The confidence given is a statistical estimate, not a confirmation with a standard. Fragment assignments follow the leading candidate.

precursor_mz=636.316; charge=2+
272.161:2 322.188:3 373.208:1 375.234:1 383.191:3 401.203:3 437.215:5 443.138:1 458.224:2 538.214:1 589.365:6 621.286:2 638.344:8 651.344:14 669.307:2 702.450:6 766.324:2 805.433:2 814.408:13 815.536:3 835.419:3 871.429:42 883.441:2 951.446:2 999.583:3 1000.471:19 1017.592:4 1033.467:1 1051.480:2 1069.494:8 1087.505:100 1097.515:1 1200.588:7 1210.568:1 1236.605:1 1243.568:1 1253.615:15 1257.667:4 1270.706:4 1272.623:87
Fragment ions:
272.16: b3
322.19: y2
373.21: a4
383.19: b4-H2O
401.20: b4
437.22: y3
458.22: b5
621.29: b6
651.34: y4
814.41: y5
835.42: b7
871.43: y6
1000.47: y7
1069.49: y8-H2O
1087.51: y8
1097.52: b9
1200.59: y9
Sequences that fit:
#1 AISEGYK(hib)DFR, probability 0.90
Elemental formula: C57H86N14O19 | Monoisotopic mass: 1270.6194 Da | Bond coverage: 9 of 9 | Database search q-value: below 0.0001 | Species: Mus musculus | Neutral mass: 1270.617 Da | Order not shown by the fragments: none

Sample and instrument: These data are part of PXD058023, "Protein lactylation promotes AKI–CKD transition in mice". Sample species: Mus musculus. Sample conditions: material: kidney. Proteins were subjected to digestion with trypsin. Mass spectrometer used: timsTOF Pro. Charge deconvolution was applied to those fragments whose charge was readable.